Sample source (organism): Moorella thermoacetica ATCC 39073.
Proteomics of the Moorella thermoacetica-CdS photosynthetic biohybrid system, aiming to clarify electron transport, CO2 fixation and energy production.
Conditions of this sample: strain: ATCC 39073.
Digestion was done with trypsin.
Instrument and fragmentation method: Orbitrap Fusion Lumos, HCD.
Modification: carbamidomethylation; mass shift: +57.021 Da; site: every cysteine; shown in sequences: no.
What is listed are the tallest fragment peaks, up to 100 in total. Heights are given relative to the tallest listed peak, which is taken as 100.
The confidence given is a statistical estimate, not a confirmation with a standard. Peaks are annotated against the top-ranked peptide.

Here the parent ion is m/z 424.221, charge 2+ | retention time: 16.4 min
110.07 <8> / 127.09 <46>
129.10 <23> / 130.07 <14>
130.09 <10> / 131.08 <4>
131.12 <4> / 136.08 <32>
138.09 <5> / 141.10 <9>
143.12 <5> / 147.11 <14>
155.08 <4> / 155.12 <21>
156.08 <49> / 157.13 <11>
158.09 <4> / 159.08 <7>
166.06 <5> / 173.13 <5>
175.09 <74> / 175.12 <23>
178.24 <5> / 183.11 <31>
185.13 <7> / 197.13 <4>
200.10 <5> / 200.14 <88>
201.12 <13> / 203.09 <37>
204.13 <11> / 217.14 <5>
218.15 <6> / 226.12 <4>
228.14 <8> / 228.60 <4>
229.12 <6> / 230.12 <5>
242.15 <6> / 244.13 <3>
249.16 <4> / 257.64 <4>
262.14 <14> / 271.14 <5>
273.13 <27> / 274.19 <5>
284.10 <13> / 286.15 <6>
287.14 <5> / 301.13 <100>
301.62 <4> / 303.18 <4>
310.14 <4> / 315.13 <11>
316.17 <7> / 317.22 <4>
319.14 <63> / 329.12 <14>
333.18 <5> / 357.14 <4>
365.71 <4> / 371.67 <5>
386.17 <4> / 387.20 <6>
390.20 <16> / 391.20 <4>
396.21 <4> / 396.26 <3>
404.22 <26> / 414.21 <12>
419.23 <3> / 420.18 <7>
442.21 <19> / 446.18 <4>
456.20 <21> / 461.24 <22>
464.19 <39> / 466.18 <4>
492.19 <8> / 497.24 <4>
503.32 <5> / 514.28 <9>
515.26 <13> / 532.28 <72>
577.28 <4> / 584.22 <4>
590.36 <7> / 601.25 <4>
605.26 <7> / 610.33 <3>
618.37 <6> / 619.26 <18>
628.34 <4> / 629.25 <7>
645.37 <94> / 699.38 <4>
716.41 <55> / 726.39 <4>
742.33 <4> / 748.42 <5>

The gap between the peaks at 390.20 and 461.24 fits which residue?
The gap comes to 71.04. The residue that fits is alanine (A), residue mass 71.04.

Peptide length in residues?
The peptide is 9 residues long.

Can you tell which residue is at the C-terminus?
Lysine, K.

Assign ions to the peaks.
y1+: 147.11
y2+: 262.14
y3+: 333.18
y4+: 390.20
y5+: 461.24
b2+: 203.09
b3+: 316.17
y1-H2O+: 129.10
y1-NH3+: 130.09
y2-H2O+: 244.13
a2+: 175.09
AAG internal: 200.10
AAGA internal: 271.14
AGAD internal: 315.13

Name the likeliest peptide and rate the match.
AMLAAGADK 0.99

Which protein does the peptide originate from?
Imidazole glycerol phosphate synthase subunit HisF (hisF, Q2RGW2), residues 91 to 99; the same sequence is also encoded elsewhere (other genes: 1).

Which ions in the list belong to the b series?
b2 and b3.